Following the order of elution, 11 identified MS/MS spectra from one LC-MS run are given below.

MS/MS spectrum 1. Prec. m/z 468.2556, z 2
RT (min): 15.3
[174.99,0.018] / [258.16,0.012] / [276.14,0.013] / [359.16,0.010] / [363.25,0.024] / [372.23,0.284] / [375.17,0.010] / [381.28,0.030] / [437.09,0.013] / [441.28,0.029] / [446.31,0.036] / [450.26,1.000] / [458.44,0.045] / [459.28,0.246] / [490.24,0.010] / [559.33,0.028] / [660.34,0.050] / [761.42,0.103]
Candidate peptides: {"SSTTLAVEK": "99%"}
PTMs: none
Share of listed intensity explained: 39%
Assignments: 375.17 -> y3; 446.31 -> y4; 559.33 -> y5; 761.42 -> y7; 381.28 -> y7^2+; 490.24 -> b5; 372.23 -> y7-H2O^2+; 359.16 -> b4-H2O; 459.28 -> precursor-H2O^2+

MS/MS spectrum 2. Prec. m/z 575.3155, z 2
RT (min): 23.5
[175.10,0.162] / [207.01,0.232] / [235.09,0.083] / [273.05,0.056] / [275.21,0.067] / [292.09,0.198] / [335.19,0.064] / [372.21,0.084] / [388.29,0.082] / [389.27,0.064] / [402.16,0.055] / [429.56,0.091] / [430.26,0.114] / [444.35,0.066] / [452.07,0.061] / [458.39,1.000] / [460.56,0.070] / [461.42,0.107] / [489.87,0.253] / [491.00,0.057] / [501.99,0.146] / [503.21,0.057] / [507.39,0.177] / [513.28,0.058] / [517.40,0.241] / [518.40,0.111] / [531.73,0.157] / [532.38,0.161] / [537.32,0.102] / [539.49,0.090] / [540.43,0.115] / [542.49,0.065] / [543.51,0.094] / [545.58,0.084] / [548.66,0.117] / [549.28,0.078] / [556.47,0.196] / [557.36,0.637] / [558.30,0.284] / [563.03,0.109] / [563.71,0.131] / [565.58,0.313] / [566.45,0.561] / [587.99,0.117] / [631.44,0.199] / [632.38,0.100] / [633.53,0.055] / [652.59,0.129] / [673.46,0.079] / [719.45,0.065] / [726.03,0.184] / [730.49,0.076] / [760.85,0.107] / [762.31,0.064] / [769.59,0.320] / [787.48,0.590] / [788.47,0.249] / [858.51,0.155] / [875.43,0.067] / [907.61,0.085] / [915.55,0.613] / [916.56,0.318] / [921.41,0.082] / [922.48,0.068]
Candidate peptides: {"SFGAGVNELKK": "99%"}
PTMs: none
Share of listed intensity explained: 45%
Assignments: 275.21 -> y2; 388.29 -> y3; 517.40 -> y4; 631.44 -> y5; 730.49 -> y6; 787.48 -> y7; 858.51 -> y8; 915.55 -> y9; 458.39 -> y9^2+; 235.09 -> b2; 292.09 -> b3; 762.31 -> b8; 875.43 -> b9; 402.16 -> b5-H2O; 335.19 -> a4; 566.45 -> precursor-H2O^2+; 518.40 -> y4 isotope; 632.38 -> y5 isotope; 788.47 -> y7 isotope; 916.56 -> y9 isotope

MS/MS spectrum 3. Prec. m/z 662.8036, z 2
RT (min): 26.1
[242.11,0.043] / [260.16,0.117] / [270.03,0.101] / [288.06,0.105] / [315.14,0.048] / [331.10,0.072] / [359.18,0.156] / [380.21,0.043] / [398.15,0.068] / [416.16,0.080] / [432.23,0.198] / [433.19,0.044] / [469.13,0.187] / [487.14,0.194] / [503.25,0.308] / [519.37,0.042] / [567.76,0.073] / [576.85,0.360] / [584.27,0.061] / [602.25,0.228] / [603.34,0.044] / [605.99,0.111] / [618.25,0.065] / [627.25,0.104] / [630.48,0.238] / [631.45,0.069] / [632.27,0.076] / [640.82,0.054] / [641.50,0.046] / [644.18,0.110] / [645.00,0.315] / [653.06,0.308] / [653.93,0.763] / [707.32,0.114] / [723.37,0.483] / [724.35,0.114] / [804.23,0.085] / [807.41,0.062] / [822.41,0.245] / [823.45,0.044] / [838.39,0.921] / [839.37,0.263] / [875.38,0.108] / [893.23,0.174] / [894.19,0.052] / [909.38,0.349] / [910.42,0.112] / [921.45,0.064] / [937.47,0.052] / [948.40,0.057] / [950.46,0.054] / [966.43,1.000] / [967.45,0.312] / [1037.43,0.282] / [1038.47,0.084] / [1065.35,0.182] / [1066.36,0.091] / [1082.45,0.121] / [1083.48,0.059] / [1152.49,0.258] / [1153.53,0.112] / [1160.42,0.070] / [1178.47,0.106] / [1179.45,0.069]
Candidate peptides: {"ATDAGADGYAGDIK": "99%"}
PTMs: none
Share of listed intensity explained: 83%
Assignments: 260.16 -> y2; 432.23 -> y4; 503.25 -> y5; 723.37 -> y7; 838.39 -> y8; 909.38 -> y9; 966.43 -> y10; 1037.43 -> y11; 519.37 -> y11^2+; 1152.49 -> y12; 576.85 -> y12^2+; 627.25 -> y13^2+; 288.06 -> b3; 359.18 -> b4; 416.16 -> b5; 487.14 -> b6; 602.25 -> b7; 822.41 -> b9; 893.23 -> b10; 950.46 -> b11; 1065.35 -> b12; 1178.47 -> b13; 242.11 -> y2-H2O; 948.40 -> y10-H2O; 567.76 -> y12-H2O^2+; 618.25 -> y13-H2O^2+; 270.03 -> b3-H2O; 398.15 -> b5-H2O; 469.13 -> b6-H2O; 584.27 -> b7-H2O; 804.23 -> b9-H2O; 875.38 -> b10-H2O; 1160.42 -> b13-H2O; 331.10 -> a4; 653.93 -> precursor-H2O^2+; 433.19 -> y4 isotope; 603.34 -> b7 isotope; 724.35 -> y7 isotope; 823.45 -> b9 isotope; 839.37 -> y8 isotope; 894.19 -> b10 isotope; 910.42 -> y9 isotope; 967.45 -> y10 isotope; 1038.47 -> y11 isotope; 1066.36 -> b12 isotope; 1153.53 -> y12 isotope; 1179.45 -> b13 isotope

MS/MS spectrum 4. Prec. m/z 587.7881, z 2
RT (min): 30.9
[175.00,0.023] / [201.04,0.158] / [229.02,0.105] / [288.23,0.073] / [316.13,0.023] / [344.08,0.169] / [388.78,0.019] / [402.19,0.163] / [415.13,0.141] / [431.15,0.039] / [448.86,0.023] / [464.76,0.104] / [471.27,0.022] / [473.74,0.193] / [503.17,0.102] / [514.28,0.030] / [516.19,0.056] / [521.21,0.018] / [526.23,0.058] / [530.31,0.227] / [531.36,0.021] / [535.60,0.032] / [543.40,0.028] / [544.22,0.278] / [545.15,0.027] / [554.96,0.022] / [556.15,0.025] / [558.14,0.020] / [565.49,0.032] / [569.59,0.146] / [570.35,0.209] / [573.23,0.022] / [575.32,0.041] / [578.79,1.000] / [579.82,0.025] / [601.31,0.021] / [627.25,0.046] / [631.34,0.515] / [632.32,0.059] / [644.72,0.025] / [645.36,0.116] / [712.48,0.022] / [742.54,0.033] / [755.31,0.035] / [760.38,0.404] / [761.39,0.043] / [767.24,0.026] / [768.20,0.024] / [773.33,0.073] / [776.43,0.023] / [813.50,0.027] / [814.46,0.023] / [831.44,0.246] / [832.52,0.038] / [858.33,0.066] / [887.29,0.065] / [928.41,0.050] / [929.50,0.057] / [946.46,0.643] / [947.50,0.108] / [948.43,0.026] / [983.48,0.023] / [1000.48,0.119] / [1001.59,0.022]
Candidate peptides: {"DIDAETQNLR": "99%"}
PTMs: none
Share of listed intensity explained: 82%
Assignments: 175.00 -> y1; 288.23 -> y2; 402.19 -> y3; 530.31 -> y4; 631.34 -> y5; 760.38 -> y6; 831.44 -> y7; 946.46 -> y8; 473.74 -> y8^2+; 229.02 -> b2; 344.08 -> b3; 415.13 -> b4; 544.22 -> b5; 645.36 -> b6; 773.33 -> b7; 887.29 -> b8; 1000.48 -> b9; 813.50 -> y7-H2O; 928.41 -> y8-H2O; 929.50 -> y8-NH3; 464.76 -> y8-H2O^2+; 526.23 -> b5-H2O; 627.25 -> b6-H2O; 755.31 -> b7-H2O; 983.48 -> b9-NH3; 201.04 -> a2; 516.19 -> a5; 578.79 -> precursor-H2O^2+; 531.36 -> y4 isotope; 545.15 -> b5 isotope; 632.32 -> y5 isotope; 761.39 -> y6 isotope; 832.52 -> y7 isotope; 947.50 -> y8 isotope; 1001.59 -> b9 isotope

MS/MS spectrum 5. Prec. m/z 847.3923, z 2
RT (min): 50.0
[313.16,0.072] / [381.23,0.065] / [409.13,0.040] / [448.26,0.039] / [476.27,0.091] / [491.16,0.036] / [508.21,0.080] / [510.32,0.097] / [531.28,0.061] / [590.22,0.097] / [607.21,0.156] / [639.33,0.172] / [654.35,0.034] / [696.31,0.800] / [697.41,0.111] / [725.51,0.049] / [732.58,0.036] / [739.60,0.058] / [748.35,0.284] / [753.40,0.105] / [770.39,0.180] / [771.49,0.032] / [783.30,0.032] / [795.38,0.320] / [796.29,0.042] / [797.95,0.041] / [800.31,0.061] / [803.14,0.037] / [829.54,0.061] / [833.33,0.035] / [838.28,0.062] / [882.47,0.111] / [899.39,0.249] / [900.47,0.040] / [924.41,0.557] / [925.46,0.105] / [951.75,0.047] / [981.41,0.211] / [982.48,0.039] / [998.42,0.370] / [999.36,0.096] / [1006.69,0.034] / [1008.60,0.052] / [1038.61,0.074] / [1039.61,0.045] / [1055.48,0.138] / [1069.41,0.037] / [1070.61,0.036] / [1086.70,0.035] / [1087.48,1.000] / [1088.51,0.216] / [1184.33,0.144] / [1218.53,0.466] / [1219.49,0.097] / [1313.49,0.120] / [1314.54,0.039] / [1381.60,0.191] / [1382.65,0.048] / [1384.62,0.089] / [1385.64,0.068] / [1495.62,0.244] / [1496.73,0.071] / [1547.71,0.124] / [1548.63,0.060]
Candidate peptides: {"VVNYMYEVGEEAYK": "99%"}
PTMs: none
Share of listed intensity explained: 85%
Assignments: 381.23 -> y3; 510.32 -> y4; 639.33 -> y5; 696.31 -> y6; 795.38 -> y7; 924.41 -> y8; 1087.48 -> y9; 1218.53 -> y10; 1381.60 -> y11; 1495.62 -> y12; 748.35 -> y12^2+; 797.95 -> y13^2+; 313.16 -> b3; 476.27 -> b4; 607.21 -> b5; 770.39 -> b6; 899.39 -> b7; 998.42 -> b8; 1055.48 -> b9; 1313.49 -> b11; 1384.62 -> b12; 1547.71 -> b13; 1069.41 -> y9-H2O; 590.22 -> b5-NH3; 753.40 -> b6-NH3; 981.41 -> b8-NH3; 448.26 -> a4; 697.41 -> y6 isotope; 771.49 -> b6 isotope; 796.29 -> y7 isotope; 900.47 -> b7 isotope; 925.46 -> y8 isotope; 982.48 -> b8-NH3 isotope; 999.36 -> b8 isotope; 1088.51 -> y9 isotope; 1219.49 -> y10 isotope; 1314.54 -> b11 isotope; 1382.65 -> y11 isotope; 1385.64 -> b12 isotope; 1496.73 -> y12 isotope; 1548.63 -> b13 isotope

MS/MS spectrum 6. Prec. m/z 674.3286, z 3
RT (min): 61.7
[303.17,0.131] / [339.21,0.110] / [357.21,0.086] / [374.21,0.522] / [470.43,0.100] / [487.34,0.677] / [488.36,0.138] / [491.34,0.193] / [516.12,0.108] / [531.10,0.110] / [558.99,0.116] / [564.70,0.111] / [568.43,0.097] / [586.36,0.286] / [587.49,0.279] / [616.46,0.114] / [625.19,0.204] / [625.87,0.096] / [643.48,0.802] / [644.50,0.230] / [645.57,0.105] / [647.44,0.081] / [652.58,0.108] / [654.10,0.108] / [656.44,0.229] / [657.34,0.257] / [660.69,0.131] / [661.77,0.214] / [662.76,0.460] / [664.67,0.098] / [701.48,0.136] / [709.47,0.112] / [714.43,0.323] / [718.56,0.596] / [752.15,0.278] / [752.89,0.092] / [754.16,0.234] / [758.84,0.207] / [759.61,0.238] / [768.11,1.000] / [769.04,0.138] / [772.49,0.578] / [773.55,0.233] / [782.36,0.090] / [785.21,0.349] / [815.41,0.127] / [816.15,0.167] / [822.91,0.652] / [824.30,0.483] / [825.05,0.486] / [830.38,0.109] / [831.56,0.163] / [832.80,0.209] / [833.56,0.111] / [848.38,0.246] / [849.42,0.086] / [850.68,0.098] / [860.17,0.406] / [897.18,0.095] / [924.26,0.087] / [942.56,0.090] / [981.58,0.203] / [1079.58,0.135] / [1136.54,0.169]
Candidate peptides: {"EVQTQDFGC[+71.0371]GLEGVLAQR": "99%"}
PTMs: propionamide on C9
Share of listed intensity explained: 55%
Assignments: 303.17 -> y2; 374.21 -> y3; 487.34 -> y4; 643.48 -> y6; 772.49 -> y7; 942.56 -> y9; 558.99 -> y10^2+; 782.36 -> y14^2+; 897.18 -> y16^2+; 357.21 -> b3; 701.48 -> b6; 848.38 -> b7; 1079.58 -> b9; 1136.54 -> b10; 768.11 -> b14^2+; 824.30 -> b15^2+; 860.17 -> b16^2+; 924.26 -> b17^2+; 568.43 -> y5-H2O; 339.21 -> b3-H2O; 830.38 -> b7-H2O; 616.46 -> b11-H2O^2+; 758.84 -> b14-H2O^2+; 815.41 -> b15-H2O^2+; 586.36 -> b5 or y5; 709.47 -> b13-H2O^2+ or y13-H2O^2+; 718.56 -> y13^2+ or b13^2+; 488.36 -> y4 isotope; 644.50 -> y6 isotope; 773.55 -> y7 isotope; 849.42 -> b7 isotope

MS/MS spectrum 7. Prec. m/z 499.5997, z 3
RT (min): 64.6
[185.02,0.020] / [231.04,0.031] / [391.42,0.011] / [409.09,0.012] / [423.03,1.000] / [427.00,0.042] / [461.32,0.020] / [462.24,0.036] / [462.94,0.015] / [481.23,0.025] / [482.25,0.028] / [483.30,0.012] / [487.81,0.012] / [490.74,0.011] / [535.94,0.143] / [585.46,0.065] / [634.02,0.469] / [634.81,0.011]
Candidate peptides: {"DDPVFAAILHSGVR": "90%"}
PTMs: none
Share of listed intensity explained: 89%
Assignments: 462.24 -> y9^2+; 535.94 -> y10^2+; 585.46 -> y11^2+; 634.02 -> y12^2+; 423.03 -> y12^3+; 231.04 -> b2

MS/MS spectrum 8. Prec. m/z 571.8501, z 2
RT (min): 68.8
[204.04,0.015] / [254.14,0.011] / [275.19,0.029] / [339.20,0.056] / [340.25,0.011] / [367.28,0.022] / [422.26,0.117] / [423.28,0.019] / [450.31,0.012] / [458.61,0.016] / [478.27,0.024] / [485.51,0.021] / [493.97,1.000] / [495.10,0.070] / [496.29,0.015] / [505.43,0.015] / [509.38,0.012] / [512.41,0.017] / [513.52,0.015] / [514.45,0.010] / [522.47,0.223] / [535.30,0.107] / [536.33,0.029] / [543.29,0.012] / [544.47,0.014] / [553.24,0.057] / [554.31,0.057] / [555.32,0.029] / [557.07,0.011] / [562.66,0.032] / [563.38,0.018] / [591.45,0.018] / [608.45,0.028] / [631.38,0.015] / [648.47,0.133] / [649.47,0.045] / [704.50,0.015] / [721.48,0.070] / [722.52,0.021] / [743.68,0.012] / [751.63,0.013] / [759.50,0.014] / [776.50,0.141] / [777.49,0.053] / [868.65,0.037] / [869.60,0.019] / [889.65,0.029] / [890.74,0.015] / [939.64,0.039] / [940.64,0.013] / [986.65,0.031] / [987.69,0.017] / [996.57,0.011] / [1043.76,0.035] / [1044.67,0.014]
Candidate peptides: {"VGPLQILFAGK": "99%"}
PTMs: none
Share of listed intensity explained: 81%
Assignments: 275.19 -> y3; 422.26 -> y4; 535.30 -> y5; 648.47 -> y6; 776.50 -> y7; 889.65 -> y8; 986.65 -> y9; 493.97 -> y9^2+; 1043.76 -> y10; 522.47 -> y10^2+; 367.28 -> b4; 608.45 -> b6; 721.48 -> b7; 868.65 -> b8; 939.64 -> b9; 478.27 -> b5-NH3; 339.20 -> a4; 423.28 -> y4 isotope; 536.33 -> y5 isotope; 649.47 -> y6 isotope; 722.52 -> b7 isotope; 777.49 -> y7 isotope; 869.60 -> b8 isotope; 890.74 -> y8 isotope; 940.64 -> b9 isotope; 987.69 -> y9 isotope; 1044.67 -> y10 isotope

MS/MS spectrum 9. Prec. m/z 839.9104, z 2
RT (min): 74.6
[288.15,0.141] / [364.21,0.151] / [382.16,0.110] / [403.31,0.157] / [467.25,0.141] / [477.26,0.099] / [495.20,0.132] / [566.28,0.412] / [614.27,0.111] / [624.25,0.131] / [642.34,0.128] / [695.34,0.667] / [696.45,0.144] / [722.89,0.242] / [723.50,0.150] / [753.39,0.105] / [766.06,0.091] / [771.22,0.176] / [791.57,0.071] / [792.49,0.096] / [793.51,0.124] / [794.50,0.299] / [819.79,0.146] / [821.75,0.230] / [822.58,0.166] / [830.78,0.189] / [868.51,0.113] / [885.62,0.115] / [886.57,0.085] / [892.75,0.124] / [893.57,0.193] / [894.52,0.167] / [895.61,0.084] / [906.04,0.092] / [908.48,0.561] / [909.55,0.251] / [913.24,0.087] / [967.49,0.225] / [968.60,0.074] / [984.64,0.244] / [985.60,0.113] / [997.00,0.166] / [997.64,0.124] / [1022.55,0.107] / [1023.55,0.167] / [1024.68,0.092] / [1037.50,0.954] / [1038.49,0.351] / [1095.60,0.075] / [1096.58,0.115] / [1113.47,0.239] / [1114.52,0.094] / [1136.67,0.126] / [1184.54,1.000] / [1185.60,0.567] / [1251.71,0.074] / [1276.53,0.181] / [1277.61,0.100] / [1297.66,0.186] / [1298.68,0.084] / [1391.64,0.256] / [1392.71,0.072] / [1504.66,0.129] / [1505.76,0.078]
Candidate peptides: {"FSFLFENVEYDIR": "99%"}
PTMs: none
Share of listed intensity explained: 75%
Assignments: 288.15 -> y2; 403.31 -> y3; 566.28 -> y4; 695.34 -> y5; 794.50 -> y6; 908.48 -> y7; 1037.50 -> y8; 1184.54 -> y9; 1297.66 -> y10; 722.89 -> y11^2+; 382.16 -> b3; 495.20 -> b4; 642.34 -> b5; 984.64 -> b8; 1113.47 -> b9; 1276.53 -> b10; 1391.64 -> b11; 1504.66 -> b12; 364.21 -> b3-H2O; 477.26 -> b4-H2O; 624.25 -> b5-H2O; 753.39 -> b6-H2O; 967.49 -> b8-NH3; 1095.60 -> b9-H2O; 1096.58 -> b9-NH3; 467.25 -> a4; 614.27 -> a5; 830.78 -> precursor-H2O^2+; 696.45 -> y5 isotope; 909.55 -> y7 isotope; 968.60 -> b8-NH3 isotope; 985.60 -> b8 isotope; 1038.49 -> y8 isotope; 1114.52 -> b9 isotope; 1185.60 -> y9 isotope; 1277.61 -> b10 isotope; 1298.68 -> y10 isotope; 1392.71 -> b11 isotope; 1505.76 -> b12 isotope

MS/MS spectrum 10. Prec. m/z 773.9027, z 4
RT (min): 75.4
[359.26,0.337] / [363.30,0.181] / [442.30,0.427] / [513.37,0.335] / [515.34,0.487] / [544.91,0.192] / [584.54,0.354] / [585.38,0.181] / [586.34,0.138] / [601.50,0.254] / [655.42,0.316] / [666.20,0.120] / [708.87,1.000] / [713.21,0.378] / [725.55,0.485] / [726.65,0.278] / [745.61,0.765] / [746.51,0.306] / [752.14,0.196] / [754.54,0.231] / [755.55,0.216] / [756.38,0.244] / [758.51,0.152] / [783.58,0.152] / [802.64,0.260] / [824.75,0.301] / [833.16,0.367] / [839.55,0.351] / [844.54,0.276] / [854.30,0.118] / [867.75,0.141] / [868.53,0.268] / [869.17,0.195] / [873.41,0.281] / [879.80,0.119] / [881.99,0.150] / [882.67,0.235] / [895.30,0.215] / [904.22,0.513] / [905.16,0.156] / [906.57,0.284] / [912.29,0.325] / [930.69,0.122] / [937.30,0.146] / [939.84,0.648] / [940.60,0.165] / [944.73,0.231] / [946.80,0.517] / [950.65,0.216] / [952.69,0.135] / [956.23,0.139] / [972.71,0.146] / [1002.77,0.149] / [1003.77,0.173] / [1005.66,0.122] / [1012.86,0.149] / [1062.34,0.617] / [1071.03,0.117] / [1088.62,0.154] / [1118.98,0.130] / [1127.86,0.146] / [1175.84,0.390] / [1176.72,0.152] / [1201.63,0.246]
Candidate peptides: {"ILPEEDM[+15.9949]PFLEDGTPVELVLNPLGVPSR": "90%"}
PTMs: oxidation on M7
Share of listed intensity explained: 37%
Assignments: 359.26 -> y3; 515.34 -> y5; 725.55 -> y7; 363.30 -> y7^2+; 839.55 -> y8; 952.69 -> y9; 745.61 -> y14^2+; 824.75 -> y16^2+; 881.99 -> y17^2+; 946.80 -> y18^2+; 844.54 -> b7; 1088.62 -> b9; 1201.63 -> b10; 802.64 -> b14^2+; 1071.03 -> b19^2+; 1127.86 -> b20^2+; 956.23 -> b17-H2O^2+; 1062.34 -> b19-H2O^2+; 1175.84 -> b21-H2O^2+; 726.65 -> y7 isotope

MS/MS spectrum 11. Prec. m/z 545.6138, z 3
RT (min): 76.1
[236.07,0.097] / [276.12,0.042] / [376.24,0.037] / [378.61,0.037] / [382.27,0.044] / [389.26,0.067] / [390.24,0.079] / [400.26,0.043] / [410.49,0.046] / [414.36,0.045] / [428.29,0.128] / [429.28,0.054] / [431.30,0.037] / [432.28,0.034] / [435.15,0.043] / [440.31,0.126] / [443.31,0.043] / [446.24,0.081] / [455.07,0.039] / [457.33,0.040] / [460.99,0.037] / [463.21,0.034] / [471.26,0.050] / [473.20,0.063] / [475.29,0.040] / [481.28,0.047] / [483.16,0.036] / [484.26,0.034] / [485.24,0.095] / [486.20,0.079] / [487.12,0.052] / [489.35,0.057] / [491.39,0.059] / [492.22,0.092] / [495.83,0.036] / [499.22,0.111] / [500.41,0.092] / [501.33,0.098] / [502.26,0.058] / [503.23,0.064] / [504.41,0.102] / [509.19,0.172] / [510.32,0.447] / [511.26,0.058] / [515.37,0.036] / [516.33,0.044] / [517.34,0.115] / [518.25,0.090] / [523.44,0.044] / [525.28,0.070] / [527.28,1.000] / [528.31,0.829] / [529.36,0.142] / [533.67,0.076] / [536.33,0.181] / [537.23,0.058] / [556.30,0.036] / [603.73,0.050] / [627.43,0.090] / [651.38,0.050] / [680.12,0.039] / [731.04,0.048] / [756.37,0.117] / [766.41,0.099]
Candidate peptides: {"LDDVLAELDDFLTR": "90%"}
PTMs: none
Share of listed intensity explained: 14%
Assignments: 276.12 -> y2; 389.26 -> y3; 536.33 -> y4; 651.38 -> y5; 766.41 -> y6; 440.31 -> y7^2+; 443.31 -> b4; 556.30 -> b5; 627.43 -> b6; 756.37 -> b7; 537.23 -> y4 isotope

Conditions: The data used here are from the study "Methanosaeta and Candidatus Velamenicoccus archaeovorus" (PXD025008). Differential ultracentrifugation (10 000 S and 100 S), protein extraction, SDS-PAGE with 10 slices per lane, in-gel trypsin digestion, C18 ZipTip cleanup, Easy-nLC II nano-HPLC with LTQ Orbitrap Velos MS/MS. Conditions of this sample: run type: fraction series; organism: Methanosaeta and Candidatus Velamenicoccus archaeovorus (enrichment culture); material: cells; medium: methanogenic medium with limonene as carbon source; extract: 10 000 S pellet (10kS cells); fraction: gel slice 02. Protease: trypsin. Measured on LTQ Orbitrap Velos (CID). Fragments were measured at unit resolution, so match them within 0.5 m/z.